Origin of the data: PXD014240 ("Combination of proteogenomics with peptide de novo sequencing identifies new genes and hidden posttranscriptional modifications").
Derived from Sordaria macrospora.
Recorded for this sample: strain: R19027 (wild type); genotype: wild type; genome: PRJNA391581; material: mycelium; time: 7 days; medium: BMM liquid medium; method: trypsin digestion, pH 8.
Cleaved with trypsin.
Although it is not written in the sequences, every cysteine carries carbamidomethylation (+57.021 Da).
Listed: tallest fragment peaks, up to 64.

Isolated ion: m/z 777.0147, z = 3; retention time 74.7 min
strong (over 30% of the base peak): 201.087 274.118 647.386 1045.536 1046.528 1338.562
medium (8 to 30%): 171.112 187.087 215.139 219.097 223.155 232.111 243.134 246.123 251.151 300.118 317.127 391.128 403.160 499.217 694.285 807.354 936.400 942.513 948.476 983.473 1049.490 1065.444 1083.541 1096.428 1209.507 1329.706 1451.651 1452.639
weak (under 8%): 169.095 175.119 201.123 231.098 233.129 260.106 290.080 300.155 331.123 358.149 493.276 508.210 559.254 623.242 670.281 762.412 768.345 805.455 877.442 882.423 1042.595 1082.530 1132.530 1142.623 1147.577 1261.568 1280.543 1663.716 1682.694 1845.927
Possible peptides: {"SWEPSGHEDALEITECVGIEA": "90%"}
Modified residues: only the fixed ones
Formula: C99H149N25O38S
Calculated mass: 2328.0216 Da
Precursor mass error: +0.3 ppm
Matched intensity: 37%
Cleavages seen: 7 of 20
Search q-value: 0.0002
Protein: catechol O-methyltransferase (SMACR_03043, A0A8S8ZNT0)
Annotation:
201.087  y2-H2O
219.097  y2
246.123  a2
274.118  b2
300.155  int DAL
317.127  int CVG
391.128  int TEC
403.160  b3
623.242  int PSGHED
1096.428  b10
1209.507  b11
1338.562  b12
1451.651  b13
1663.716  b15-H2O
Probably mixed in: HIELLAQHVASFPASGADLTPADDPYVLR [z=4] - y1 175.119, b2 251.151, b4 493.276, y5 647.386, y6 762.412, b7 805.455, y7 877.442, b8 942.513, y8 948.476, y9 1045.536